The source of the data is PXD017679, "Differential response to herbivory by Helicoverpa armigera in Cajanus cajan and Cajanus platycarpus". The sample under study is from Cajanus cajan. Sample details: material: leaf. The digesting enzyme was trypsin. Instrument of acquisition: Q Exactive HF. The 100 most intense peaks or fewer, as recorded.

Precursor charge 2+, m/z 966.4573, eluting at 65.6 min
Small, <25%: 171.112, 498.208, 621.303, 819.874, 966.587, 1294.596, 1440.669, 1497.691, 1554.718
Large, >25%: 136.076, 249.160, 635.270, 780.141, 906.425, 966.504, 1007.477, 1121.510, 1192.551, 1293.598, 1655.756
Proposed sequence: YLTGGFTANTSLAHYC[Carbamidomethyl]R, almost certain, 99%
Mods: carbamidomethylation on C16
Elemental formula: C85H126N24O26S
Calculated monoisotopic mass: 1930.8996 Da
Backbone bonds with an ion: 11 of 16
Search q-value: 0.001
Cleavage: one end was not made by the enzyme
Order not fixed by the main ion series: Y1-L2, S11-A13, Y15-R17
Peak assignments:
136.076 → Imm-Y
249.160 → a2
498.208 → y3
621.303 → b6-H2O
635.270 → y4
819.874 → y15-NH3(2+)
906.425 → y7
1007.477 → y8
1121.510 → y9
1192.551 → y10
1293.598 → y11
1294.596 → y11 M+1
1440.669 → y12
1497.691 → y13
1554.718 → y14
1655.756 → y15